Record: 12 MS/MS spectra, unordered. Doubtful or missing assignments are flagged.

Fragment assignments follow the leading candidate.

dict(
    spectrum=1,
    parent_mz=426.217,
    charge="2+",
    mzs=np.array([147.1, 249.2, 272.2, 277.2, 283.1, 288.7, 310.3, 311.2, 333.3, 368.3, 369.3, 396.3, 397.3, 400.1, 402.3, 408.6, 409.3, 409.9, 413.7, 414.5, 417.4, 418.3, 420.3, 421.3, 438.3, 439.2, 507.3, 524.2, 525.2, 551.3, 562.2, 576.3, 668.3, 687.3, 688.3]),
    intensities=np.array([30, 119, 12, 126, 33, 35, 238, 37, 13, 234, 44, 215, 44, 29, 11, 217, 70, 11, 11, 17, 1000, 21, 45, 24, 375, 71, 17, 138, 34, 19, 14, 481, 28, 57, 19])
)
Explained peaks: 147.1 = y1 | 283.1 = b3-H2O | 310.3 = y2 | 396.3 = b4-H2O | 417.4 = precursor-H2O^2 | 420.3 = y3-H2O | 438.3 = y3 | 439.2 = y3 M+1 | 524.2 = b5-H2O | 687.3 = b6-H2O
Best candidate: EGNIQYK
Confidence: confident, 99%
Modifications: none

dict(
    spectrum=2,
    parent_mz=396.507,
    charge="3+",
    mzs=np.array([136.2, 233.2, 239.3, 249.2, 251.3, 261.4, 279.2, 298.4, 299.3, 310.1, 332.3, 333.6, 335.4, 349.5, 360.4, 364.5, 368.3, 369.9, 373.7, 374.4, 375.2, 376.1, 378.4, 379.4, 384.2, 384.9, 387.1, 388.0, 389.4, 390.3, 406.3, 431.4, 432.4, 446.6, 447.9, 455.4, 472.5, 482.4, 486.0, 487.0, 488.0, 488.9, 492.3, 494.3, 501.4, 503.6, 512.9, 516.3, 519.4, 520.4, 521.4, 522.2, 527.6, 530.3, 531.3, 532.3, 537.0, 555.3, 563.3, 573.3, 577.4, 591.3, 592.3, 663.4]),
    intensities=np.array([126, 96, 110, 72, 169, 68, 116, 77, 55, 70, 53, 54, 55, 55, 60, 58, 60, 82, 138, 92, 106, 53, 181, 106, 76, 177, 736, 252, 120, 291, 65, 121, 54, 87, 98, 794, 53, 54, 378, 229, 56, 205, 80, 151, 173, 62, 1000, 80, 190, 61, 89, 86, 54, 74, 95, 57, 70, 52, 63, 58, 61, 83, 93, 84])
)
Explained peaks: 136.2 = Imm-Y | 239.3 = y4^2 | 279.2 = b2 | 332.3 = y6^2 | 406.3 = y3 | 455.4 = y8^2 | 512.9 = y9^2 | 521.4 = b9^2 | 592.3 = y5 | 663.4 = y6
Best candidate: YDDMADAMKK
Confidence: confident, 99%
Modifications: none | Organism: Magallana gigas

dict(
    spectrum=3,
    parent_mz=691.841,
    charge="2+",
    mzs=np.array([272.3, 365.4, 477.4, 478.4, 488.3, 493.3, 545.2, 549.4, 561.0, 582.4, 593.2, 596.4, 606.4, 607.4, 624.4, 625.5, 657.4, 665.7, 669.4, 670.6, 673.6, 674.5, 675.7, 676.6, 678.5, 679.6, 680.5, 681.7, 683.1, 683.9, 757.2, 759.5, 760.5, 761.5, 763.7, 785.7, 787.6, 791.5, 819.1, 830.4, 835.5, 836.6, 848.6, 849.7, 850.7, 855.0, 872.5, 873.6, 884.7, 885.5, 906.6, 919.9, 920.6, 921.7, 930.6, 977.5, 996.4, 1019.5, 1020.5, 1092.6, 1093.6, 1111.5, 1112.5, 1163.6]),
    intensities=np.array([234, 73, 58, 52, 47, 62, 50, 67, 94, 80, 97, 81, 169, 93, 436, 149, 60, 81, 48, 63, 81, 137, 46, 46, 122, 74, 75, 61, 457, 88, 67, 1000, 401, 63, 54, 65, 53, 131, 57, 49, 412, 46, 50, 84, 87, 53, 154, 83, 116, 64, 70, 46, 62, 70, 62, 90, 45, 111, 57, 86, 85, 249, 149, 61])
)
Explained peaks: 272.3 = y2 | 493.3 = b4-H2O | 561.0 = y9^2 | 596.4 = a5 | 606.4 = b5-H2O | 624.4 = b5 | 625.5 = b5 M+1 | 683.1 = precursor-H2O^2 | 759.5 = y6 | 760.5 = y6 M+1 | 872.5 = y7 | 873.6 = y7 M+1 | 996.4 = b8 | 1019.5 = y8 | 1020.5 = y8 M+1 | 1111.5 = b9 | 1112.5 = b9 M+1
Best candidate: FDTFLPQFDPR
Confidence: confident, 99%
Modifications: none

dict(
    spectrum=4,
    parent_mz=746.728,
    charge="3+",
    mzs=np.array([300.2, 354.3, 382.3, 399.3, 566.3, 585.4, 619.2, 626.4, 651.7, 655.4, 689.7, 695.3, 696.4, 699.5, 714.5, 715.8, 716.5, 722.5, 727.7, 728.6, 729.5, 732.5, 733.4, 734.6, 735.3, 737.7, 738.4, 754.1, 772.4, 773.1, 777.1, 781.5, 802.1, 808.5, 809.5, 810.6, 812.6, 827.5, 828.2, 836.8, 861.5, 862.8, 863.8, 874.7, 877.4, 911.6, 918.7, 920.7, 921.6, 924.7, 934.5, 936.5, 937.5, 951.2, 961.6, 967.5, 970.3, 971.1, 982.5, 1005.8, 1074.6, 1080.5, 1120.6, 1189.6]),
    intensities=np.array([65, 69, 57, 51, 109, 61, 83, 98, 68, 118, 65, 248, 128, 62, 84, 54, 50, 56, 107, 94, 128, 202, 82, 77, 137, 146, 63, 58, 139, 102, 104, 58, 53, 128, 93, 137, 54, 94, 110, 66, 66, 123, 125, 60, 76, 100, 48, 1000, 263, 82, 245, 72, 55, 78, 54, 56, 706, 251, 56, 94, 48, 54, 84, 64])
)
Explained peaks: 300.2 = b4 | 354.3 = y6^2 | 399.3 = b5 | 585.4 = b7 | 626.4 = y11^2 | 727.7 = y13^2 | 737.7 = b15^2 | 777.1 = y14^2 | 827.5 = y15^2 | 862.8 = y16^2 | 911.6 = y17-H2O^2 | 920.7 = y17^2 | 970.3 = y18^2 | 1005.8 = y19^2 | 1120.6 = y10-H2O
Best candidate: GGNAVDATVTTLLC[+57.0215]TGLVNPHK
Confidence: fairly confident, 90%
Modifications: carbamidomethylation on C14 | Organism: Magallana gigas

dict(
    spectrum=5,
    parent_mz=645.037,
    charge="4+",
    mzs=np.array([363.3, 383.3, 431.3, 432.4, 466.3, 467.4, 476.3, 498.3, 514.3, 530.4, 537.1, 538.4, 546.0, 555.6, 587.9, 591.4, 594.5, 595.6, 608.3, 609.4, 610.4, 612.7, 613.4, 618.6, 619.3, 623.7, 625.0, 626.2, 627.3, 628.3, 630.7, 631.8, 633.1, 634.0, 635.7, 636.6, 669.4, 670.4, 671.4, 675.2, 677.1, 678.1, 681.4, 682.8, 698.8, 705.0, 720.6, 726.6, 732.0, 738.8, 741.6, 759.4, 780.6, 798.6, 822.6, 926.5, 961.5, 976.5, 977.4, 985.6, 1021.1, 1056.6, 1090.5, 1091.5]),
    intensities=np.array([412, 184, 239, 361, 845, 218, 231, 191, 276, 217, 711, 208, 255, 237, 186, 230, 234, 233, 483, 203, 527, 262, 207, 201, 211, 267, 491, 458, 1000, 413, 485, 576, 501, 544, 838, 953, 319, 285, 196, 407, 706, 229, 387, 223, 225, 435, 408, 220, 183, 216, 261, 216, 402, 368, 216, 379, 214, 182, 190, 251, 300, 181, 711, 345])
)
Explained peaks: 383.3 = b4-H2O | 466.3 = y3 | 467.4 = y3 M+1 | 514.3 = b5-H2O | 537.1 = y4 | 591.4 = y5-NH3 | 608.3 = y5 | 609.4 = y5 M+1 | 612.7 = b12^2 or y11^2 | 630.7 = y17^3 | 682.8 = y19^3 | 726.6 = y20^3 or y13^2 | 741.6 = b14^2 | 780.6 = y7 | 798.6 = b15^2 | 976.5 = b19-H2O^2 | 985.6 = b19^2 | 1021.1 = b20^2 | 1056.6 = b21^2
Best candidate: EAAEMGVVNHSVEQNSDGDAAYQR
Confidence: fairly confident, 90%
Modifications: none

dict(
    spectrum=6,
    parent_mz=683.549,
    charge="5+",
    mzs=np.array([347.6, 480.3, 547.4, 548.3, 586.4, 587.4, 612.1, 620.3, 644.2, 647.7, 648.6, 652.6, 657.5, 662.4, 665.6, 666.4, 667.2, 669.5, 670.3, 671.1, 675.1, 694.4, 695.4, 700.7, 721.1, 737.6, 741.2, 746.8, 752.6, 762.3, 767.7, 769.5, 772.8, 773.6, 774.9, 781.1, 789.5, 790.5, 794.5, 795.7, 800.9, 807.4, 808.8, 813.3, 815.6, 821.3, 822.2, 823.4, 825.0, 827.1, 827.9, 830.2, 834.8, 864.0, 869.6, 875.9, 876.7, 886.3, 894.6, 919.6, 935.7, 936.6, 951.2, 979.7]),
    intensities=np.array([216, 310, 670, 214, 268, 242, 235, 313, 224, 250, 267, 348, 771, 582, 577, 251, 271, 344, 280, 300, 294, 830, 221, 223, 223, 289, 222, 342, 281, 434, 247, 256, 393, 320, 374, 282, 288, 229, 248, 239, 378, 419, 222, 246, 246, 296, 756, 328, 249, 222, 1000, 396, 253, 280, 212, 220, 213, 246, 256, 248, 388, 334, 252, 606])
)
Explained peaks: 547.4 = y5 | 548.3 = y5 M+1 | 694.4 = y6 | 695.4 = y6 M+1 | 789.5 = y7-H2O | 807.4 = y7 | 822.2 = b16^2 | 830.2 = y15^2 | 935.7 = b18^2 | 951.2 = y17^2 | 979.7 = y18^2
Best candidate: LLTSEMGKPLAESVGELNYGAGFLELFAEEAK
Confidence: fairly confident, 90%
Modifications: none

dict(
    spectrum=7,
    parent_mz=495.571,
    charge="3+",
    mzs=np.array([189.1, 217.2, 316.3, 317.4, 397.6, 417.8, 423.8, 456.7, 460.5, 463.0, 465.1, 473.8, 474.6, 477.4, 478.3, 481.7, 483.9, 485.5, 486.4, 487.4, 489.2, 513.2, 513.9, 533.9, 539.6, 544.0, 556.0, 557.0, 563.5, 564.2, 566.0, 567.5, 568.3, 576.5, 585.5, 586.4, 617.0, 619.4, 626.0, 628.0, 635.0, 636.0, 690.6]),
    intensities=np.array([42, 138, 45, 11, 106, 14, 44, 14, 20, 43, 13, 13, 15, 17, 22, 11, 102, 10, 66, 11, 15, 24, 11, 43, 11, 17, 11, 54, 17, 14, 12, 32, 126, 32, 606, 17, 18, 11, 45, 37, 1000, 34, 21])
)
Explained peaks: 189.1 = a2 | 217.2 = b2 | 316.3 = b3 | 423.8 = y14^3 | 463.0 = y10^2 | 486.4 = y6-H2O | 487.4 = y6-H2O M+1 | 513.2 = y11^2 | 557.0 = y12^2 | 576.5 = y13-H2O^2 | 585.5 = y13^2 | 626.0 = y14-H2O^2 | 635.0 = y14^2
Best candidate: SEVGSTPAHDAAASGK
Confidence: fairly confident, 90%
Modifications: none

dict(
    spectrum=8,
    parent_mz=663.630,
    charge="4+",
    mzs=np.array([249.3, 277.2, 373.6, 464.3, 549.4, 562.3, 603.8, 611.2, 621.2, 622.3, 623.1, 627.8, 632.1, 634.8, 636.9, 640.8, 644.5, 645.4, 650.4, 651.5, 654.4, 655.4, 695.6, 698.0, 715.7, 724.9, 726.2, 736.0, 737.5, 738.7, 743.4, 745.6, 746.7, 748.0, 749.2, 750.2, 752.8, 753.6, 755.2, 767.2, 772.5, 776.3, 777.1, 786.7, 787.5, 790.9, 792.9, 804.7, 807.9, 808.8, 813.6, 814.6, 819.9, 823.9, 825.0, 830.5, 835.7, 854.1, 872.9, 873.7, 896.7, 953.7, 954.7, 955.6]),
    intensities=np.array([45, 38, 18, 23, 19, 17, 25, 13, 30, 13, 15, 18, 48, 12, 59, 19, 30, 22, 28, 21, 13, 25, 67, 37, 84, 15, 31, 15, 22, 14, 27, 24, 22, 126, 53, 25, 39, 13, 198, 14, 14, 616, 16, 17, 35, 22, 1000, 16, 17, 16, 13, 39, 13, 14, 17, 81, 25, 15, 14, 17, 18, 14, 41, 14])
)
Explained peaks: 249.3 = a2 | 277.2 = b2 | 695.6 = y13^2 | 715.7 = b13^2 | 755.2 = b21^3 or y21^3 | 792.9 = b22^3 or y22^3 | 830.5 = y23^3
Best candidate: YLISNLSDKLDPAVILHSLVALEK
Confidence: confident, 99%
Modifications: none

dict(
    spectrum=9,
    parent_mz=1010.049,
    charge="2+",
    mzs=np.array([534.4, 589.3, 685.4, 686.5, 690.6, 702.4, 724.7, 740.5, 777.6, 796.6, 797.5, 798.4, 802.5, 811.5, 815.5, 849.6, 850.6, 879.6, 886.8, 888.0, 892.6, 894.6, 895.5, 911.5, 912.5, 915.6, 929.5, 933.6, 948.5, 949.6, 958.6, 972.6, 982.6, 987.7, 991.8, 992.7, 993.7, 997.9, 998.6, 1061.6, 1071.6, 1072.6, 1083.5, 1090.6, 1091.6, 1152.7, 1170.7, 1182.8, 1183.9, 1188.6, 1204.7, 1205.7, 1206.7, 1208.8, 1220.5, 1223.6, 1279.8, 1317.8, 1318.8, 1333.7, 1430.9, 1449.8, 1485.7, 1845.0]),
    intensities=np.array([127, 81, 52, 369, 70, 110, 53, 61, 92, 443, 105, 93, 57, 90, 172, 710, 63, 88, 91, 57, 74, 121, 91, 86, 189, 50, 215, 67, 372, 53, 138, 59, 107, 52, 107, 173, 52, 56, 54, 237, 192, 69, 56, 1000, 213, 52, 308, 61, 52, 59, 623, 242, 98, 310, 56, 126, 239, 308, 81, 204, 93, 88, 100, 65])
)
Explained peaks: 589.3 = y5 | 686.5 = y6 | 740.5 = b8 | 811.5 = b9 | 849.6 = y7 | 850.6 = y7 M+1 | 948.5 = y8 | 949.6 = y8 M+1 | 958.6 = b10 | 1061.6 = y9 | 1071.6 = b11 | 1072.6 = b11 M+1 | 1152.7 = b12-H2O | 1170.7 = b12 | 1208.8 = y10 | 1279.8 = y11 | 1333.7 = b13 | 1430.9 = b14 | 1449.8 = y13 | 1845.0 = b18
Best candidate: VVDQGAGLAFIVYPDVVTR
Confidence: confident, 99%
Modifications: none

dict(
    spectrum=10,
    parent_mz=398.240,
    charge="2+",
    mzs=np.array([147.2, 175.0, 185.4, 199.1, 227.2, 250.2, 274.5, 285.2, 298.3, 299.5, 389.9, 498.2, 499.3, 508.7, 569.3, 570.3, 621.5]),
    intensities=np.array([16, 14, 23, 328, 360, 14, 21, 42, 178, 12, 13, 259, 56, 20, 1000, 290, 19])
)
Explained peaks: 199.1 = a2 | 227.2 = b2 | 285.2 = y5^2 | 298.3 = b3 | 498.2 = y4 | 499.3 = y4 M+1 | 569.3 = y5 | 570.3 = y5 M+1
Best candidate: IIAPPER
Confidence: leaning, 80%
Lower-ranked matches: ILAPPER (doubtful, 15%)
Leucine and isoleucine cannot be told apart here.

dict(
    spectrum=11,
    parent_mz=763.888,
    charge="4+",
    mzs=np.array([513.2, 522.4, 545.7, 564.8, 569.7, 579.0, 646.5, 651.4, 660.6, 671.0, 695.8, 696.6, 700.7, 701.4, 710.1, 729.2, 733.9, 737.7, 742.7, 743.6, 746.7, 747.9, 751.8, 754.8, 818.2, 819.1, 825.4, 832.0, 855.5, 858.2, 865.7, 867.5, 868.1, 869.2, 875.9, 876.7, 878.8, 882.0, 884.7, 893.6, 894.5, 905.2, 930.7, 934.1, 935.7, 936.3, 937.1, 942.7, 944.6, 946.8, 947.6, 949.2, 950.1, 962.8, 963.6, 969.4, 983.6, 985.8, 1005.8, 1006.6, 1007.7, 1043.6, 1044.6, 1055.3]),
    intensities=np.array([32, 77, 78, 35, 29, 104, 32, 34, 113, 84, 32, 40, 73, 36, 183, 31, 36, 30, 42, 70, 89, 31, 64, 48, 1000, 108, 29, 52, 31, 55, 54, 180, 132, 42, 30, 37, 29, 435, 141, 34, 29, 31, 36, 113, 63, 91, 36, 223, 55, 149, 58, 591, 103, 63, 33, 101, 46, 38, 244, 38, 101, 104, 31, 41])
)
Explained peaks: 579.0 = b11^2 or y15^3 | 660.6 = b12^2 | 671.0 = y17^3 | 710.1 = b13^2 | 818.2 = y14^2 | 867.5 = y15^2 | 944.6 = b9 | 949.2 = y16^2 | 1005.8 = y17^2 | 1043.6 = b10 | 1044.6 = b10 M+1
Best candidate: LTHSGEDGFVLYVPSEYGLHVYETLVK
Confidence: fairly confident, 90%
Modifications: none

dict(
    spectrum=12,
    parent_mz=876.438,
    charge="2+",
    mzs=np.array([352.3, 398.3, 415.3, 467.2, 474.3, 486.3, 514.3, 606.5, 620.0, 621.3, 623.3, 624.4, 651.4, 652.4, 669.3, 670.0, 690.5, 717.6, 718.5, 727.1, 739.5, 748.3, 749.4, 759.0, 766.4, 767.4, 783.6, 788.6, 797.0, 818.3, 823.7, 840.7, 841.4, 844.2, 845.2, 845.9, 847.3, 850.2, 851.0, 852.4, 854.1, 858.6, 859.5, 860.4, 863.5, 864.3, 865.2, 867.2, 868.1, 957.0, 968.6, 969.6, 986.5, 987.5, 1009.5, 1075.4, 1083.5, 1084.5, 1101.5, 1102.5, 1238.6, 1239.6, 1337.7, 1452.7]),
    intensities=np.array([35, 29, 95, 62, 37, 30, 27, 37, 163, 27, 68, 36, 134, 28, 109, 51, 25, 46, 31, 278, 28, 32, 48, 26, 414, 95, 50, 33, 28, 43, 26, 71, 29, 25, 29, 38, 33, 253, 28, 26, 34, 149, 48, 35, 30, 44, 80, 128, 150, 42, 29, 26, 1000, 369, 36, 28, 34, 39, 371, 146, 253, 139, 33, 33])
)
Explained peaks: 415.3 = b3 | 474.3 = y4 | 486.3 = a4 | 514.3 = b4 | 620.0 = y11^2 | 623.3 = a5 | 651.4 = b5 | 652.4 = b5 M+1 | 669.3 = y12^2 | 727.1 = y13^2 | 748.3 = b6-H2O | 766.4 = b6 | 767.4 = b6 M+1 | 863.5 = b7 | 867.2 = precursor-H2O^2 | 968.6 = y9-H2O | 986.5 = y9 | 987.5 = y9 M+1 | 1083.5 = y10-H2O | 1084.5 = y10-NH3 | 1101.5 = y10 | 1102.5 = y10 M+1 | 1238.6 = y11 | 1239.6 = y11 M+1 | 1337.7 = y12 | 1452.7 = y13
Best candidate: WIDVHDPATNEVVTR
Confidence: confident, 99%
Modifications: none

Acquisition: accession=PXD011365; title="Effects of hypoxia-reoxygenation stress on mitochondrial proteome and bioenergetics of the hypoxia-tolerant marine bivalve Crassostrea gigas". Sampled organism(s): Magallana gigas. enzyme=trypsin. Fragment m/z values are accurate only to about 0.5.